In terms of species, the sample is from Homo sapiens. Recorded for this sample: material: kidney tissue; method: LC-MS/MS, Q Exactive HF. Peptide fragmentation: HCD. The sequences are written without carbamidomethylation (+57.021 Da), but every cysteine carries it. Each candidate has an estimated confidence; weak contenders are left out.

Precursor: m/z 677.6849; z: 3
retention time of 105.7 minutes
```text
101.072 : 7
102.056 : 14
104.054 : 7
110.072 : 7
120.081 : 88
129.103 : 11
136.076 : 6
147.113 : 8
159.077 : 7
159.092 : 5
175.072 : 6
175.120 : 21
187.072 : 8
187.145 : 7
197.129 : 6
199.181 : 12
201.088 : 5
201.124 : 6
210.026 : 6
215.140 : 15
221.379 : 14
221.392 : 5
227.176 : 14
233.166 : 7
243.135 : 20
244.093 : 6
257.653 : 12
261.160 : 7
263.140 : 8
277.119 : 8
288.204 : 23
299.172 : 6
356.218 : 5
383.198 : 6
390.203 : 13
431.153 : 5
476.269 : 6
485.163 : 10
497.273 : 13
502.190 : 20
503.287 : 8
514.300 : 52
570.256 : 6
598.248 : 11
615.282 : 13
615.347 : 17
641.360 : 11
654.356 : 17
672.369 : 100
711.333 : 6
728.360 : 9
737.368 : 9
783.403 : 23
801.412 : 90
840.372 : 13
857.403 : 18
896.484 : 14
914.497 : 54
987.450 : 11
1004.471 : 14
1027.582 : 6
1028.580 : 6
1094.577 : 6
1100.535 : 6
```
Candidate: NSN[Deamidated]NALIEFLLEGTPEIR, 50%; else NSNN[Deamidated]ALIEFLLEGTPEIR, 40%; else N[Deamidated]SNNALIEFLLEGTPEIR, 5%
Neutral mass: 2030.033 Da
Peak assignments, assuming the first:
```text
101.072 : 7 ?
102.056 : 14 imm(E)
104.054 : 7 ?
110.072 : 7 ?
120.081 : 88 imm(F)
129.103 : 11 ?
136.076 : 6 ?
147.113 : 8 ?
159.077 : 7 internal GT
159.092 : 5 ?
175.072 : 6 ?
175.120 : 21 y1
187.072 : 8 internal EG
187.145 : 7 ?
197.129 : 6 ?
199.181 : 12 internal LI-CO
201.088 : 5 ?
201.124 : 6 ?
210.026 : 6 ?
215.140 : 15 internal IE-CO
221.379 : 14 ?
221.392 : 5 ?
227.176 : 14 internal LI
233.166 : 7 internal FL-CO
243.135 : 20 internal IE
244.093 : 6 ?
257.653 : 12 y4++
261.160 : 7 internal FL
263.140 : 8 ?
277.119 : 8 internal EF
288.204 : 23 y2
299.172 : 6 y5-H2O++
356.218 : 5 internal LIE
383.198 : 6 ?
390.203 : 13 internal IEF
431.153 : 5 b4
476.269 : 6 ?
485.163 : 10 b5-NH3
497.273 : 13 y4-NH3
502.190 : 20 b5
503.287 : 8 internal LIEF
514.300 : 52 y4
570.256 : 6 ?
598.248 : 11 b6-NH3
615.282 : 13 ?
615.347 : 17 y5
641.360 : 11 ?
654.356 : 17 y6-H2O
672.369 : 100 y6
711.333 : 6 b7-NH3
728.360 : 9 b7
737.368 : 9 ?
783.403 : 23 y7-H2O
801.412 : 90 y7
840.372 : 13 b8-NH3
857.403 : 18 b8
896.484 : 14 y8-H2O
914.497 : 54 y8
987.450 : 11 b9-NH3
1004.471 : 14 b9
1027.582 : 6 y9
1028.580 : 6 y9 M+1
1094.577 : 6 ?
1100.535 : 6 b10-NH3
```